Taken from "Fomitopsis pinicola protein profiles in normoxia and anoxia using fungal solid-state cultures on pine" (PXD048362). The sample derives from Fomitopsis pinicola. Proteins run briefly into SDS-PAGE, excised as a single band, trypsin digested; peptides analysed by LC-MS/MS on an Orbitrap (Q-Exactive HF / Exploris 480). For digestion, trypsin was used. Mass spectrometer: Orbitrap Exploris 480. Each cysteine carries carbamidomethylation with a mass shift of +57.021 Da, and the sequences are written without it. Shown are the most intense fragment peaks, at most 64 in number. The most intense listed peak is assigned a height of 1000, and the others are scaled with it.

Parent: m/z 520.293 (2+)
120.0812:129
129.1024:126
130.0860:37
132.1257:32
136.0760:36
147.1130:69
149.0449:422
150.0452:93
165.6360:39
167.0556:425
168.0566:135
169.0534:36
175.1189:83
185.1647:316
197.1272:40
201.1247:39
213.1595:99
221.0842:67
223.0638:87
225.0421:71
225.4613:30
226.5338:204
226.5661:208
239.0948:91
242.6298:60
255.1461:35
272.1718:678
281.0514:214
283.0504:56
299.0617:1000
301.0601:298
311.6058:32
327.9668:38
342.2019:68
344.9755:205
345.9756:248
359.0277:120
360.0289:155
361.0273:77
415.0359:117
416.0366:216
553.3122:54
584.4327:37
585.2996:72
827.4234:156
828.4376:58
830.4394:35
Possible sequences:
1. LVELTPDPR	99%
Chemical formula: C46H78N12O15 | Share of listed intensity explained: 23% | Bond coverage: 6 of 8 | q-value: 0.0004 | Source protein: Intradiol ring-cleavage dioxygenases domain-containing protein (FOMPIDRAFT_1153495, S8DN30) | Position in protein: 3-11 | Precursor neutral mass: 1038.571 Da | Order taken from the database: L1-V2, P6-D7
Fragment ions: 175.1189 y1 | 185.1647 a2 | 213.1595 b2 | 242.6298 y4 2+ | 255.1461 y2-NH3 | 272.1718 y2 | 342.2019 b3 | 585.2996 y5 | 827.4234 y7